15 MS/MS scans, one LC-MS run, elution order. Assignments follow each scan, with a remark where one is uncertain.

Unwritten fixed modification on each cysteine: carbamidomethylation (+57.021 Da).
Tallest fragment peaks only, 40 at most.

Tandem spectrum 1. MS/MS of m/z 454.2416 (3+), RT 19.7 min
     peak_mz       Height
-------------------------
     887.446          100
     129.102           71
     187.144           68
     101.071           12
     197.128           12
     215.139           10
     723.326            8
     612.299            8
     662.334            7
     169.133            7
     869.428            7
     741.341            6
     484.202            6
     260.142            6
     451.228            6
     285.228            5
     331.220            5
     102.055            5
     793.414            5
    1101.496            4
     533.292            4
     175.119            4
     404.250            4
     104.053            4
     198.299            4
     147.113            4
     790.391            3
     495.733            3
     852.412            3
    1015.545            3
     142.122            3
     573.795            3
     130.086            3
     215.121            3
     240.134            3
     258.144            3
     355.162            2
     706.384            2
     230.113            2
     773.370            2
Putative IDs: {"TLMKPQEEKEK": "99%"}
Peak identities: [(101.071, "immonium Q"), (102.055, "immonium E"), (104.053, "immonium M"), (129.102, "y1-H2O"), (130.086, "y1-NH3"), (147.113, "y1"), (187.144, "a2"), (197.128, "b2-H2O"), (215.139, "b2"), (258.144, "y2-H2O"), (260.142, "internal MK"), (355.162, "internal PQE"), (404.250, "y3"), (484.202, "internal PQEE"), (533.292, "y4"), (573.795, "y9²⁺"), (612.299, "internal PQEEK"), (662.334, "y5"), (741.341, "internal PQEEKE"), (773.370, "y6-NH3"), (790.391, "y6"), (869.428, "y7-H2O"), (887.446, "y7"), (1015.545, "y8")]

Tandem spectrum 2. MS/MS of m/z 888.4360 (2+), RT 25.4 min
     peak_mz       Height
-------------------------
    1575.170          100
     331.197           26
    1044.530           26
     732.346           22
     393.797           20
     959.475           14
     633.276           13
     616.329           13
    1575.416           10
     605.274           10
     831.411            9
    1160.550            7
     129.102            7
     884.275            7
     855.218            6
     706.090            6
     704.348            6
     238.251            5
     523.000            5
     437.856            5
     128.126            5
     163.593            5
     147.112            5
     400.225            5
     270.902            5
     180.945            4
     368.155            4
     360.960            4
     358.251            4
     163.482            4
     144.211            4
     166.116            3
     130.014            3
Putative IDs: {"[Gln->pyro-Glu]-QQQQHVVQSNPTSPSK": "99%"}
Peak identities: [(129.102, "y1-H2O"), (147.112, "y1"), (331.197, "y3"), (368.155, "b3"), (400.225, "y4-H2O"), (605.274, "a5"), (616.329, "y6"), (633.276, "b5"), (704.348, "a6"), (732.346, "b6"), (831.411, "b7"), (959.475, "b8"), (1044.530, "y10"), (1160.550, "b10")]

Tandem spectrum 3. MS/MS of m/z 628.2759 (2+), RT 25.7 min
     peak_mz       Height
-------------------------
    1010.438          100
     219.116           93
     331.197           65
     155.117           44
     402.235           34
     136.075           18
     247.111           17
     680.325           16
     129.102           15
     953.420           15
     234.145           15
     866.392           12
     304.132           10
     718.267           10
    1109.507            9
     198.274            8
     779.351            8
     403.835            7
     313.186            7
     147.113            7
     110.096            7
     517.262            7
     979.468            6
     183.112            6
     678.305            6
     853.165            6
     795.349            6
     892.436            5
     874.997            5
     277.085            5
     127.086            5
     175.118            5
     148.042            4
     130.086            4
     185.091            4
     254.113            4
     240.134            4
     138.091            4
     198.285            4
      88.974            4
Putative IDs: {"M[Oxidation]ESLTSSAEER": "90%"}
Peak identities: [(175.118, "y1"), (277.085, "b2"), (678.305, "y6"), (779.351, "y7"), (892.436, "y8"), (979.468, "y9")]
Probable second peptide in the scan: M[Oxidation]VGSADYDAPSK (2+), giving y1 147.113, y2 234.145, b2 247.111, b3 304.132, y3 331.197, y4 402.235, y5 517.262, y6 680.325, y7 795.349, y8 866.392, y9 953.420, y10 1010.438, y11 1109.507

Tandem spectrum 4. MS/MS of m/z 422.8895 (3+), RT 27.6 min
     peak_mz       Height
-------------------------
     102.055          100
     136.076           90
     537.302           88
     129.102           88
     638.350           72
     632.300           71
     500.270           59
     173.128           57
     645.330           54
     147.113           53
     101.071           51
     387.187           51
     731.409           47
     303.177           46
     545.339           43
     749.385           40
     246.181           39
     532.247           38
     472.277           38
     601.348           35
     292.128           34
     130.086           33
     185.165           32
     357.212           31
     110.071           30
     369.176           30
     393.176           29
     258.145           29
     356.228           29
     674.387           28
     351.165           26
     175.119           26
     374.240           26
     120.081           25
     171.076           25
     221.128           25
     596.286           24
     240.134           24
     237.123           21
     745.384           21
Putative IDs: {"KEEIETYQVK": "99%"}
Peak identities: [(101.071, "immonium Q"), (102.055, "immonium E"), (129.102, "y1-H2O"), (130.086, "y1-NH3"), (136.076, "immonium Y"), (147.113, "y1"), (240.134, "b2-H2O"), (246.181, "y2"), (258.145, "b2"), (356.228, "y3-H2O"), (357.212, "y3-NH3"), (369.176, "b3-H2O"), (374.240, "y3"), (387.187, "b3"), (393.176, "internal TYQ"), (472.277, "a4"), (500.270, "b4"), (537.302, "y4"), (638.350, "y5"), (749.385, "y6-H2O")]

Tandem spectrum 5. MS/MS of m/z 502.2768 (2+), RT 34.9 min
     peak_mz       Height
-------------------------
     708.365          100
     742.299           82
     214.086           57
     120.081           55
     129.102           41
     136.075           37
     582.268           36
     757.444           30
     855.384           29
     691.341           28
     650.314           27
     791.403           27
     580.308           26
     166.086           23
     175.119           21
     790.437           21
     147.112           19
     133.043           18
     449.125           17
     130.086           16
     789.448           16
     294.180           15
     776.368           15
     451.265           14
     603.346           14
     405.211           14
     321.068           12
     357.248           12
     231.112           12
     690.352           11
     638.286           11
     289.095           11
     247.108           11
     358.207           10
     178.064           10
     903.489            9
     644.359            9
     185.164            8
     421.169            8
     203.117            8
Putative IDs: {"VM[Oxidation]LESAPIK": "90%"}
Peak identities: [(129.102, "y1-H2O"), (130.086, "y1-NH3"), (147.112, "y1"), (247.108, "b2"), (357.248, "y3"), (644.359, "y6"), (757.444, "y7")]
Probable second peptide in the scan: TKQYEICCQFK (3+), giving y2 294.180, b3 358.207, y4 582.268, b5 650.314, y5 742.299, y6 855.384

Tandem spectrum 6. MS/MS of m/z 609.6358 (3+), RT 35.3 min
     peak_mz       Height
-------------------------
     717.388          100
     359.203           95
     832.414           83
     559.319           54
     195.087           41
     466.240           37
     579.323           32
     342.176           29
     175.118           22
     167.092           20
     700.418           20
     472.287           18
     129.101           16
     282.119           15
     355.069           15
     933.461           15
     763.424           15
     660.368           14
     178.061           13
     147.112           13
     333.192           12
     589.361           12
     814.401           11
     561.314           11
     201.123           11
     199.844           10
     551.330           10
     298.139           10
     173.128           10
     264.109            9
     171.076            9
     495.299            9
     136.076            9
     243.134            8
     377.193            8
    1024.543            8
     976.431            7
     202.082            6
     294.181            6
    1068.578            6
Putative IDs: {"GHSLALSNNTDGTSIPSR": "99%"}
Peak identities: [(167.092, "a2"), (173.128, "internal SL-CO"), (175.118, "y1"), (195.087, "b2"), (201.123, "internal SL"), (202.082, "internal SN"), (264.109, "b3-H2O"), (282.119, "b3"), (342.176, "y3-NH3"), (359.203, "y3"), (377.193, "b4-H2O"), (466.240, "b5"), (472.287, "y4"), (551.330, "a6"), (559.319, "y5"), (561.314, "b6-H2O"), (579.323, "b6"), (660.368, "y6"), (717.388, "y7"), (814.401, "y8-H2O"), (832.414, "y8"), (933.461, "y9")]

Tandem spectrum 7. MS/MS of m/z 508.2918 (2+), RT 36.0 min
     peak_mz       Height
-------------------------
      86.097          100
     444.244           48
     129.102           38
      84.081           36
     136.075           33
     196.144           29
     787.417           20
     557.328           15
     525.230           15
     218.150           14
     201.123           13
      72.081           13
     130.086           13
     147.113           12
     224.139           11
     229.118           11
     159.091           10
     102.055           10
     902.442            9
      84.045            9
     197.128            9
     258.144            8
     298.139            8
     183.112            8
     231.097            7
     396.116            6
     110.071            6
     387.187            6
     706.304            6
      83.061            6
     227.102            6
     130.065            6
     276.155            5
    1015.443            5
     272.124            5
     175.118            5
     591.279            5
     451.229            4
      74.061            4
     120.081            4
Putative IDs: {"VGDVVGASIAK": "90%"}
Peak identities: [(72.081, "immonium V"), (84.081, "immonium K-NH3"), (86.097, "immonium L/I"), (129.102, "a2"), (130.086, "y1-NH3"), (147.113, "y1"), (201.123, "y2-NH3"), (218.150, "y2"), (272.124, "b3")]
Probable second peptide in the scan: LDTELPEAK (2+), giving b2 229.118, y4 444.244, y5 557.328, y7 787.417, y8 902.442

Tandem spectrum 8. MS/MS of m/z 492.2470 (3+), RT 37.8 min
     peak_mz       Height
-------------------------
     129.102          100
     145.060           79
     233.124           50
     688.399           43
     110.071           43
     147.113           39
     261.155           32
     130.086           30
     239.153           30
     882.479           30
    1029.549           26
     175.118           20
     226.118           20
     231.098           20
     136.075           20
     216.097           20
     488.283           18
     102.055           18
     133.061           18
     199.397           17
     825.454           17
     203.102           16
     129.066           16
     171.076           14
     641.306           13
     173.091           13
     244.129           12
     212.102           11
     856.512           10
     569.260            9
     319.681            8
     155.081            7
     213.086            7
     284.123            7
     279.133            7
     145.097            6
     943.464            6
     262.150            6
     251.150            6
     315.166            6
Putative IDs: {"SGATEFGHSLNLNK": "99%"}
Peak identities: [(102.055, "immonium E"), (110.071, "immonium H"), (129.066, "internal GA"), (129.102, "y1-H2O"), (130.086, "y1-NH3"), (145.060, "b2"), (145.097, "internal AT-CO"), (147.113, "y1"), (155.081, "internal AT-H2O"), (173.091, "internal AT"), (203.102, "internal TE-CO"), (213.086, "internal TE-H2O"), (216.097, "b3"), (231.098, "internal TE"), (244.129, "y2-NH3"), (261.155, "y2"), (315.166, "internal SLN"), (488.283, "y4"), (688.399, "y6"), (825.454, "y7"), (882.479, "y8"), (1029.549, "y9")]

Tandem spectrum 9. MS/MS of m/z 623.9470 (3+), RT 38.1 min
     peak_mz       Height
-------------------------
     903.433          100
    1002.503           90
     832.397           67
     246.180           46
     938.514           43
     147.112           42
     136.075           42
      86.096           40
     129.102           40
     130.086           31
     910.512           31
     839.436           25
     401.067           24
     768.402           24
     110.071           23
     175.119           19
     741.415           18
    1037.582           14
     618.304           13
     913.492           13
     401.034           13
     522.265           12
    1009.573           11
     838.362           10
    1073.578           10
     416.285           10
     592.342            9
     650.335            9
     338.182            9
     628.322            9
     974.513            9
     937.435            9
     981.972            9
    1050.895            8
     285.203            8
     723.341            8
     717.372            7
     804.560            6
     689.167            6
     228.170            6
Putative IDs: {"IDQM[Oxidation]SNEVVDSNPYSR": "90%"}
Peak identities: [(86.096, "immonium L/I"), (136.075, "immonium Y"), (175.119, "y1"), (522.265, "y4"), (618.304, "y5-H2O"), (723.341, "y6"), (838.362, "y7"), (937.435, "y8")]
Probable second peptide in the scan: RGVM[Oxidation]SAVDAVVK (2+), giving y1 147.112, y2 246.180, y4 416.285, b7 717.372, b8 832.397, b9 903.433, b10 1002.503

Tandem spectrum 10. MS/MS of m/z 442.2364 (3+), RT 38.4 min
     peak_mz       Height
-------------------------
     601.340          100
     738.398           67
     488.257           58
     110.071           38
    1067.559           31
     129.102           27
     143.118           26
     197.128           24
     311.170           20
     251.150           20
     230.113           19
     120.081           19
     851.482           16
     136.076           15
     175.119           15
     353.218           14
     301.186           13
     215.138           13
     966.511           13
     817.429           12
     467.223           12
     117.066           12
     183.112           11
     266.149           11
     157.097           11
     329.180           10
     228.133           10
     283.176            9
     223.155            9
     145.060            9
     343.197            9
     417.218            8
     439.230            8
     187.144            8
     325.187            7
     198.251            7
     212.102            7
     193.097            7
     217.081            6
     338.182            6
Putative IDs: {"SGITDLHLANQR": "99%"}
Peak identities: [(110.071, "immonium H"), (117.066, "a2"), (145.060, "b2"), (175.119, "y1"), (187.144, "internal IT-CO"), (197.128, "internal IT-H2O"), (215.138, "internal IT"), (217.081, "internal TD"), (223.155, "internal LH-CO"), (251.150, "internal LH"), (417.218, "y3"), (467.223, "internal TDLH"), (488.257, "y4"), (601.340, "y5"), (738.398, "y6"), (851.482, "y7"), (966.511, "y8"), (1067.559, "y9")]

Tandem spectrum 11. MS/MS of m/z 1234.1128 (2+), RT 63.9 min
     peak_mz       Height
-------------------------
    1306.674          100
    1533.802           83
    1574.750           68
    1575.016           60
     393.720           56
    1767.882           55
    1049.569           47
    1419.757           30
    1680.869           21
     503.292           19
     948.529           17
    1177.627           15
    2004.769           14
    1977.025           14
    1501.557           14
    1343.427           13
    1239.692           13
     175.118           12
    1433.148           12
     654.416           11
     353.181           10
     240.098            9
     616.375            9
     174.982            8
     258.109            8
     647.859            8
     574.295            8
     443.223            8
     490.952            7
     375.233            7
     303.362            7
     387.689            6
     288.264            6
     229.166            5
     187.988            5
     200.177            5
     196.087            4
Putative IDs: {"EQLSNQSFNIEQTNFAIQTVR": "99%"}
Peak identities: [(175.118, "y1"), (240.098, "b2-H2O"), (258.109, "b2"), (353.181, "b3-H2O"), (375.233, "y3"), (443.223, "internal QLSN"), (503.292, "y4"), (616.375, "y5"), (948.529, "y8"), (1049.569, "y9"), (1177.627, "y10"), (1306.674, "y11"), (1419.757, "y12"), (1533.802, "y13"), (1680.869, "y14"), (1767.882, "y15")]

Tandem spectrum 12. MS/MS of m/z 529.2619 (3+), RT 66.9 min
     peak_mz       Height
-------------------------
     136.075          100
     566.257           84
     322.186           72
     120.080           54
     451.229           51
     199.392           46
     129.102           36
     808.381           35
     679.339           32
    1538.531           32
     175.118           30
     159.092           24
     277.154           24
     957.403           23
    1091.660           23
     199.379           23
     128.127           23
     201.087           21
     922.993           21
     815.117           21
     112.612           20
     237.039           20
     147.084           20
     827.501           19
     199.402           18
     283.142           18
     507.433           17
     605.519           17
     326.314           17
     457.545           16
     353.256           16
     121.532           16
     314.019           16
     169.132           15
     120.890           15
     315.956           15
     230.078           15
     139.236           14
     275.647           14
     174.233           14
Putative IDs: {"LYESTLAELDEFR": "99%"}
Peak identities: [(120.080, "immonium F"), (136.075, "immonium Y"), (175.118, "y1"), (201.087, "internal AE"), (277.154, "b2"), (322.186, "y2"), (451.229, "y3"), (566.257, "y4"), (679.339, "y5"), (808.381, "y6")]

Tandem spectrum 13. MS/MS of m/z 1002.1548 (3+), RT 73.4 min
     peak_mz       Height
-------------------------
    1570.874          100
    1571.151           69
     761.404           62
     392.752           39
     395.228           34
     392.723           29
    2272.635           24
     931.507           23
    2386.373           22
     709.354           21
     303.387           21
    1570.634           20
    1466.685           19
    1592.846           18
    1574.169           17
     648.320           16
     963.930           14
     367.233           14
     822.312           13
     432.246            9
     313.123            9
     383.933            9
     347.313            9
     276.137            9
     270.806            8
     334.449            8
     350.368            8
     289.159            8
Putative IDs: {"[Gln->pyro-Glu]-QGLIDQAM[Oxidation]KPPFTLGSECTGIISEVGEK": "60%"}
Peak identities: [(367.233, "a4"), (395.228, "b4"), (432.246, "y4"), (648.320, "y6"), (709.354, "b7"), (761.404, "y7"), (931.507, "y9")]

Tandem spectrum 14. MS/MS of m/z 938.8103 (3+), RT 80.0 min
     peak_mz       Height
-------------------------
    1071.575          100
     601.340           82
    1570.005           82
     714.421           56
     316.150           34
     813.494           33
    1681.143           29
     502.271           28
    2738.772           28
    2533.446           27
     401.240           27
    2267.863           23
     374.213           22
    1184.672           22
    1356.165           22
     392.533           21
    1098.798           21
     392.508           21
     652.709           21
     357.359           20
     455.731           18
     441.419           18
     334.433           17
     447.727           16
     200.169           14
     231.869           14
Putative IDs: {"ISDIPTLESTIDCGQIEEVIVQAQR": "90%"}
Peak identities: [(316.150, "b3"), (374.213, "y3"), (502.271, "y4"), (601.340, "y5"), (714.421, "y6"), (813.494, "y7"), (1071.575, "y9")]

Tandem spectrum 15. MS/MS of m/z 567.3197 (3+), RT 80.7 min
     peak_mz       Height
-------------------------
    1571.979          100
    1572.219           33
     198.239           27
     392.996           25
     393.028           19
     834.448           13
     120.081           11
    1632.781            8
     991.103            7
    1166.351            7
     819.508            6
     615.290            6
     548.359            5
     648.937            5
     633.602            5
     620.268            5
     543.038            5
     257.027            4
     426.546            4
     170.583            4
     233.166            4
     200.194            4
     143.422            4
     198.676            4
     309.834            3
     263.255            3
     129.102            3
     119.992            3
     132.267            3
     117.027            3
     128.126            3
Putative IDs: {"KTNPVNLVFNVIGER": "60%"}
Peak identities: [(120.081, "immonium F"), (834.448, "y7")]

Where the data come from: In terms of species, the sample is from Schistosoma mansoni. Sample conditions: material: esophageal fragment of adult worm; time: adult, 45 days after mouse infection. The peptides come from proteins digested with trypsin. Spectrometer: Q Exactive HF.